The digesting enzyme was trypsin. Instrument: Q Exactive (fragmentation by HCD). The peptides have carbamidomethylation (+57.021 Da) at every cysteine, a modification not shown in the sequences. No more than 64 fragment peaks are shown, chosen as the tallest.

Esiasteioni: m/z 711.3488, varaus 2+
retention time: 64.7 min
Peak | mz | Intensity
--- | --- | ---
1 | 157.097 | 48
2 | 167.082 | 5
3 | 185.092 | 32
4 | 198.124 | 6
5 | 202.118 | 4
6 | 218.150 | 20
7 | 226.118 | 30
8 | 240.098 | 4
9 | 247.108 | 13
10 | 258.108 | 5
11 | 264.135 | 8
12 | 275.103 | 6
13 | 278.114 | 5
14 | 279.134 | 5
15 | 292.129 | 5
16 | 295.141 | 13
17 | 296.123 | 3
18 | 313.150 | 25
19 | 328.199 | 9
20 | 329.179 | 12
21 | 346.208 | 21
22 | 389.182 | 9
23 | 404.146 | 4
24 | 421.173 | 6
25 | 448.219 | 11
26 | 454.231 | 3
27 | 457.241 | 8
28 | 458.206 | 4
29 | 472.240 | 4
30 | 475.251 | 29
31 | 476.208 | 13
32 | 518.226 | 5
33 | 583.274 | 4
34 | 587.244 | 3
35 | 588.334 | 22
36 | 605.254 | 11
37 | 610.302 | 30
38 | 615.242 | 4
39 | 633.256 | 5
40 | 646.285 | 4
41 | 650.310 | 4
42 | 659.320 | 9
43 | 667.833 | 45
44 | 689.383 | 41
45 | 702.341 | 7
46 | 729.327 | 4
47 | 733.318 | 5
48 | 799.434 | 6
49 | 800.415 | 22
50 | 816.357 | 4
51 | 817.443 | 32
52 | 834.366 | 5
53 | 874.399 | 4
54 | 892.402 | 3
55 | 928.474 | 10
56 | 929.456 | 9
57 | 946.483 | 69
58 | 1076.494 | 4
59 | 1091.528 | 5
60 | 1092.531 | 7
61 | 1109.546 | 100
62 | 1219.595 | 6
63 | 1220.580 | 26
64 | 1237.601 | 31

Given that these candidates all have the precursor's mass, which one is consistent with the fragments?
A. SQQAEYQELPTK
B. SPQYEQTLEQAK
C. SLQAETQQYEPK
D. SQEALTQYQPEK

The answer is SPQYEQTLEQAK, option B. Counting the matched b and y ions gives 1 for A, 16 for B, 2 for C and 1 for D.

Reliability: 0.99
Fragment assignments: 218.150: y2; 346.208: y3; 475.251: y4; 588.334: y5; 689.383: y6; 817.443: y7; 946.483: y8; 1109.546: y9; 1237.601: y10; 667.833: y11++; 185.092: b2; 313.150: b3; 605.254: b5; 733.318: b6; 834.366: b7; 1076.494: b9; 328.199: y3-H2O; 329.179: y3-NH3; 457.241: y4-H2O; 799.434: y7-H2O; 800.415: y7-NH3; 928.474: y8-H2O; 929.456: y8-NH3; 1091.528: y9-H2O; 1219.595: y10-H2O; 1220.580: y10-NH3; 610.302: y10-H2O++; 659.320: y11-NH3++; 167.082: b2-H2O; 295.141: b3-H2O; 296.123: b3-NH3; 458.206: b4-H2O; 587.244: b5-H2O; 816.357: b7-H2O; 157.097: a2; 702.341: p-H2O++; 198.124: int. PQ-CO; 226.118: int. PQ; 240.098: int. EQ-H2O; 258.108: int. EQ; 264.135: int. QY-CO; 292.129: int. QY; 389.182: int. PQY; 421.173: int. QYE; 472.240: int. EQTL; 518.226: int. PQYE; 646.285: int. PQYEQ